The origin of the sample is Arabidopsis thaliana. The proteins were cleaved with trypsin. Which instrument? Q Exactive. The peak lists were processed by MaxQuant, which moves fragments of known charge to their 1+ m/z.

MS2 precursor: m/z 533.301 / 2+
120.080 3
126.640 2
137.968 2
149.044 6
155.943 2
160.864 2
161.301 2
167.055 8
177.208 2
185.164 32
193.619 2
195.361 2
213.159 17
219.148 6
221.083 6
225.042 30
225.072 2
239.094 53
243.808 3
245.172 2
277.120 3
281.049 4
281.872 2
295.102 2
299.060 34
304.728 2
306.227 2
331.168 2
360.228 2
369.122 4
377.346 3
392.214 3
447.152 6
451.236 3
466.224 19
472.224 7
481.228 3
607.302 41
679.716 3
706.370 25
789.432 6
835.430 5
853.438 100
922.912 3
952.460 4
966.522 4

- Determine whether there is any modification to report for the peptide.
  No, nothing to report.

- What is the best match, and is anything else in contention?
  VLFVTNGTSK [confident]

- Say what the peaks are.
  120.080 -> immonium F, 185.164 -> a2, 213.159 -> b2, 360.228 -> b3, 392.214 -> y4, 607.302 -> y6, 706.370 -> y7, 835.430 -> y8-H2O, 853.438 -> y8, 966.522 -> y9

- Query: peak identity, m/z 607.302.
  For m/z 607.302, the assignment is y6: the last 6 residues (TNGTSK), charge 1+.